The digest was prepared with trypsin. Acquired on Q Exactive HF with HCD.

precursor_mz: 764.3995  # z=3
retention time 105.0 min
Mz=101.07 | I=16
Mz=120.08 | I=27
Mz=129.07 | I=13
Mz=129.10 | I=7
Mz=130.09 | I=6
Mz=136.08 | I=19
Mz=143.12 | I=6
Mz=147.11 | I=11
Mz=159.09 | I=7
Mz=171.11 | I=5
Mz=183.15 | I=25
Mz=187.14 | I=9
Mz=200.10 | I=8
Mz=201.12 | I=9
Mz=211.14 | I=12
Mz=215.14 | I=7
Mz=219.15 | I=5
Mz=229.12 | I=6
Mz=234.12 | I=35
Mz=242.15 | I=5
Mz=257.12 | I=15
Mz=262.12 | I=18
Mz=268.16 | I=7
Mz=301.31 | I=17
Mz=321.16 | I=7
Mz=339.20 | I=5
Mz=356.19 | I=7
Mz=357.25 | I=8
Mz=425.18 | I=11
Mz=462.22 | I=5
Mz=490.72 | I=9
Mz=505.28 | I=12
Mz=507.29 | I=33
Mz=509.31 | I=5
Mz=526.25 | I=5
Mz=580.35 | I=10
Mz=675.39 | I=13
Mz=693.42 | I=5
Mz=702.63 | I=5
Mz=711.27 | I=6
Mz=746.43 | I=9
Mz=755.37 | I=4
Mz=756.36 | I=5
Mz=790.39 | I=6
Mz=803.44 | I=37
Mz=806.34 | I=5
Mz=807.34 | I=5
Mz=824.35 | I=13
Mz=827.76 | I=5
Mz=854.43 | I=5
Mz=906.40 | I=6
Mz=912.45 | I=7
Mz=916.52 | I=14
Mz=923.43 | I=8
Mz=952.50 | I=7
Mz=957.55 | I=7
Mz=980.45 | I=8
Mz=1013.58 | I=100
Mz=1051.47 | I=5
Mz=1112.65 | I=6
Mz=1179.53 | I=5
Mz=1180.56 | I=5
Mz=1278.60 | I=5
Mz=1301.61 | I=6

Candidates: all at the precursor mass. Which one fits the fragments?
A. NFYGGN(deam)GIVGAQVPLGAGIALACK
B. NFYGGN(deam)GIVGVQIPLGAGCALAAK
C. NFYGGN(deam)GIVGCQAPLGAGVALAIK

A. Count of matched b and y ions: 19 for A, 7 for B and 7 for C.

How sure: good, 95%
Fragment assignments:
m/z 101.07: Imm-Q
m/z 120.08: Imm-F
m/z 129.07: GA internal
m/z 129.10: y1-H2O
m/z 130.09: y1-NH3
m/z 136.08: Imm-Y
m/z 143.12: GI-CO internal
m/z 147.11: y1
m/z 171.11: GI internal
m/z 183.15: PL-CO internal
m/z 200.10: AQ internal
m/z 211.14: PL internal
m/z 234.12: a2
m/z 242.15: LGA internal
m/z 257.12: GAQ internal
m/z 262.12: b2
m/z 268.16: PLG internal
m/z 321.16: y3
m/z 339.20: PLGA internal
m/z 356.19: VGAQ internal
m/z 425.18: b3
m/z 505.28: y5
m/z 507.29: y11^2+
m/z 509.31: PLGAGI internal
m/z 675.39: y7
m/z 711.27: b7
m/z 746.43: y8
m/z 803.44: y9
m/z 806.34: b8-H2O
m/z 807.34: b8-NH3
m/z 824.35: b8
m/z 906.40: b9-NH3
m/z 916.52: y10
m/z 923.43: b9
m/z 980.45: b10
m/z 1013.58: y11
m/z 1051.47: b11
m/z 1112.65: y12
m/z 1179.53: b12
m/z 1278.60: b13